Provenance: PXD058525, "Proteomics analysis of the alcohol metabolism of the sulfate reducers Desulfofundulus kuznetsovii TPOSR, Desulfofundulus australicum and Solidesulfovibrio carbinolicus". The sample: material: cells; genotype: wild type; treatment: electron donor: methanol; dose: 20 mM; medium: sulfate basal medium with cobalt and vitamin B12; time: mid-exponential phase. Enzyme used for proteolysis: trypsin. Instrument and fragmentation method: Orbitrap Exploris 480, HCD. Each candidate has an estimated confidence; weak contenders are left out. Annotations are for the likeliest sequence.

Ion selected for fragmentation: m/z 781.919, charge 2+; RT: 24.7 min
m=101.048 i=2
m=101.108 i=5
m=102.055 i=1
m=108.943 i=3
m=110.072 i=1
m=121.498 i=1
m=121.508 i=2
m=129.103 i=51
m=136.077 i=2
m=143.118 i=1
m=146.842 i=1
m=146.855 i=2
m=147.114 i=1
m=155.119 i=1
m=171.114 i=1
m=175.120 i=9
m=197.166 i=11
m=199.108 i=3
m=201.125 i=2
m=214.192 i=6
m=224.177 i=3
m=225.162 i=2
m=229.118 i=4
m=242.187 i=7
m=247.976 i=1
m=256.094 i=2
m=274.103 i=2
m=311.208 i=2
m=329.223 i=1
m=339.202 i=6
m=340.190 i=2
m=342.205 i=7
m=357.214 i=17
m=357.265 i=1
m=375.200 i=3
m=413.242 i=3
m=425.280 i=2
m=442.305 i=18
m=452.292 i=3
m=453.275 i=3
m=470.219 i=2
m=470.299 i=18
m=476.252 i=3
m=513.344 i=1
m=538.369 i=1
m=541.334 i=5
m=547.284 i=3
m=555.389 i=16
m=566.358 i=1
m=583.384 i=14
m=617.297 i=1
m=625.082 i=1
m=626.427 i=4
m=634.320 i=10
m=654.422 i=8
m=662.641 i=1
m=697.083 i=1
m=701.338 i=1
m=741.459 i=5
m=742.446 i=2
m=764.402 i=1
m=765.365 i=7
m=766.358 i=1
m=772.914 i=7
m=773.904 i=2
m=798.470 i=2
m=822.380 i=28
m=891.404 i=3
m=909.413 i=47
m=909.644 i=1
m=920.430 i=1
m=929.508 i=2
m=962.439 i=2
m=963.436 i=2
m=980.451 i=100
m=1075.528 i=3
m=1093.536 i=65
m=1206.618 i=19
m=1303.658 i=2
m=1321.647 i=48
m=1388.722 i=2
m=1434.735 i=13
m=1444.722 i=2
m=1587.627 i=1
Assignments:
ion	m/z
y1	175.120
y3	375.200
y4	476.252
y5	547.284
y6	634.320
y7	765.365
y8	822.380
y9	909.413
y10	980.451
y11	1093.536
y12	1206.618
y13	1321.647
y14	1434.735
b2	242.187
b3	357.214
b4	470.299
b5	583.384
b6	654.422
b7	741.459
b8	798.470
b9	929.508
b14	1388.722
y6-NH3	617.297
y9-H2O	891.404
y10-H2O	962.439
y11-H2O	1075.528
b2-H2O	224.177
b2-NH3	225.162
b3-H2O	339.202
b3-NH3	340.190
b4-H2O	452.292
b4-NH3	453.275
b5-NH3	566.358
a1	101.108
a2	214.192
a3	329.223
a4	442.305
a5	555.389
a6	626.427
parent-H2O^2	772.914
ID-CO internal	201.125
ID internal	229.118
IDI internal	342.205
DIIA internal	413.242
imm. E	102.055
y10-H2O+i	963.436
Candidate sequences:
* KIDIIASGMSATAER, 99%
Modifications: none
Calculated monoisotopic mass: 1561.8134 Da
Share of listed intensity explained: 81%
Source protein: Amino acid ABC transporter substrate-binding protein (C3Y92_06655, A0A4P6HIF3)
Location: 87-101
Measured neutral mass: 1561.823 Da
Residues whose order the peaks leave open: A13-E14